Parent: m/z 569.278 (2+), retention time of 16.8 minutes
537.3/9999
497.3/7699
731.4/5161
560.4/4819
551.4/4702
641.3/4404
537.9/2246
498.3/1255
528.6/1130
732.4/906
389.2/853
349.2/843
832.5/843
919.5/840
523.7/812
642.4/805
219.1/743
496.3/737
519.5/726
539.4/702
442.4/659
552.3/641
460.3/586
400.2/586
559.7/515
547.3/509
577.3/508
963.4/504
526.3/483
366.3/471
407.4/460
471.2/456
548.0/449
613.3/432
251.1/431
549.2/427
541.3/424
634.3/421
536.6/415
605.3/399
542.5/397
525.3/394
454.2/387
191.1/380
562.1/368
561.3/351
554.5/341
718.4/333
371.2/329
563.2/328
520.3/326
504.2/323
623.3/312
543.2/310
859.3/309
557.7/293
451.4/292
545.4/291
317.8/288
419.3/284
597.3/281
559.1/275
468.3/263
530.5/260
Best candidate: M(ox)ASTPHPPGAR
Match probability: 99%
PTMs: oxidation on M1
Elemental formula: C47H76N16O15S
Intensity explained: 46%
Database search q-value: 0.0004
Taxon: Homo sapiens
Neutral mass: 1136.541 Da
Residues the ladder does not order: M1-A2, P8-A10
Matched peaks: a2 = 191.1; b2 = 219.1; b4-H2O = 389.2; y4 = 400.2; y5 = 497.3; y5 iso1 = 498.3; b5 = 504.2; precursor-H2O^2+ = 560.4; a6 = 613.3; b6-H2O = 623.3; y6 = 634.3; b6 = 641.3; b6 iso1 = 642.4; y7 = 731.4; y7 iso1 = 732.4; y8 = 832.5; y9 = 919.5; b10 = 963.4

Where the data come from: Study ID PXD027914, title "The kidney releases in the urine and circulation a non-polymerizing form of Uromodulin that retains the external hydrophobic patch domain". The sample was obtained from Homo sapiens. Experimental condition: method: Orbitrap Fusion Lumos, trypsin digest, CID. Enzymatic digestion was performed using trypsin. Fragmentation method: CID. The fragment scans are low resolution (about ±0.5 m/z).